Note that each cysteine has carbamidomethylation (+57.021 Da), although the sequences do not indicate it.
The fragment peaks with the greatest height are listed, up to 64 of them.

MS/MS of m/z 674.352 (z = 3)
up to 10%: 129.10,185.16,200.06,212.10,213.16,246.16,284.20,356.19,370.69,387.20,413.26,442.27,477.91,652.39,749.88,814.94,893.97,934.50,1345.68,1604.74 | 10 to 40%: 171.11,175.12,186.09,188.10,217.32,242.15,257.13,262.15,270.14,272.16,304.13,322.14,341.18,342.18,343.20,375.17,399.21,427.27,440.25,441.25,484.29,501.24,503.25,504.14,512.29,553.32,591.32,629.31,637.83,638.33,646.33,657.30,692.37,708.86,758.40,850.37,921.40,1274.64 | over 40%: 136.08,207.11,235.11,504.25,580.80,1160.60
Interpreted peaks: none
Top candidate: none found
Observed mass: 2020.034 Da

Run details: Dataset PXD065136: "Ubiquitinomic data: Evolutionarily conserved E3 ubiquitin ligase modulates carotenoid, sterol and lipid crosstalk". The origin of the sample is Phaffia rhodozyma. Recorded for this sample: strain: CBS 6938; genotype: wild type; material: cells; time: 12 h culture; extract: K-ε-GG ubiquitin remnant peptide enrichment. Proteins were cut into peptides with trypsin. Note that the data were acquired on Q Exactive HF-X with HCD fragmentation.